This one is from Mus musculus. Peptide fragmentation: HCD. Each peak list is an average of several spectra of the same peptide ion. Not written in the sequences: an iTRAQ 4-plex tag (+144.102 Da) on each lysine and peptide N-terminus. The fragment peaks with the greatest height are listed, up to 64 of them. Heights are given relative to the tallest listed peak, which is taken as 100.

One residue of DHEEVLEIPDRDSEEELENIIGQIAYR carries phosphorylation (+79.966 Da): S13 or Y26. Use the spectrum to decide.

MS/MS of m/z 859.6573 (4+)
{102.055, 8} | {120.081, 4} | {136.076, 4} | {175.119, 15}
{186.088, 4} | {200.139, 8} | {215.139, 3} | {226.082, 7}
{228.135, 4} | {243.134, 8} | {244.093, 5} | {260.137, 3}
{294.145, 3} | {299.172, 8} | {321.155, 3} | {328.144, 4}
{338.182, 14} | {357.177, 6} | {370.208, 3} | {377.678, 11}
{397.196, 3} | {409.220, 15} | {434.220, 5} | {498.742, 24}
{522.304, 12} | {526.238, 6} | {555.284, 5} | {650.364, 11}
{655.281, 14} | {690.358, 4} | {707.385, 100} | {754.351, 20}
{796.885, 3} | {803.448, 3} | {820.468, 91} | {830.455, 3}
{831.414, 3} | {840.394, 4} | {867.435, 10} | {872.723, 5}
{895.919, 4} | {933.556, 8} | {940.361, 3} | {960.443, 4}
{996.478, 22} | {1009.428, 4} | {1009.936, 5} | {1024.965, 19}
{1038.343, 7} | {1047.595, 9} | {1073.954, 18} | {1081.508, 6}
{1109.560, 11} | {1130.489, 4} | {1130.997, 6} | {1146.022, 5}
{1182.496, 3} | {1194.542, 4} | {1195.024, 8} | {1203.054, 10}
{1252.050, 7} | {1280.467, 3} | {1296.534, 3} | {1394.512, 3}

The modification sits at S13, so the peptide is DHEEVLEIPDRDS[Phospho]EEELENIIGQIAYR. Fits S13, not Y26: y6 at 707.385, y7 at 820.468 and b16(2+) at 1073.954.

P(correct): 99%
What each peak is: 707.385 (y6); 820.468 (y7); 498.742 (b7(2+)); 996.478 (b7); 754.351 (b5); 1024.965 (b16-98(2+)); 1073.954 (b16(2+)); 409.220 (y3); 175.119 (y1); 338.182 (y2); 655.281 (b4); 522.304 (y4); 650.364 (y5); 1109.560 (b8); 377.678 (b5(2+)); 1203.054 (b19-98(2+)); 867.435 (b6); 1047.595 (y9); 200.139 (int. NI-28); 299.172 (int. IGQ); 102.055 (imm. E); 243.134 (int. LE); 933.556 (y8); 1195.024 (b18(2+)); 226.082 (int. EN-18); 357.177 (int. LEN); 526.238 (b3); 1130.997 (b17(2+) isotope); 1081.508 (b17-98(2+)); 244.093 (int. EN); 872.723 (b20(3+)); 1009.936 (b15(2+) isotope); 1146.022 (b18-98(2+)); 434.220 (b6(2+)); 555.284 (b8(2+)); 228.135 (int. NI); 895.919 (b14-98(2+)); 960.443 (b15-98(2+)); 186.088 (int. GQ); 690.358 (y6-17); 136.076 (imm. Y); 328.144 (b4(2+)); 1009.428 (b15(2+)); 1130.489 (b17(2+)); 397.196 (b2); 321.155 (y2-17); 803.448 (y7-17); 796.885 (b12(2+)); 260.137 (b1); 370.208 (int. GQIA); 215.139 (int. LE-28)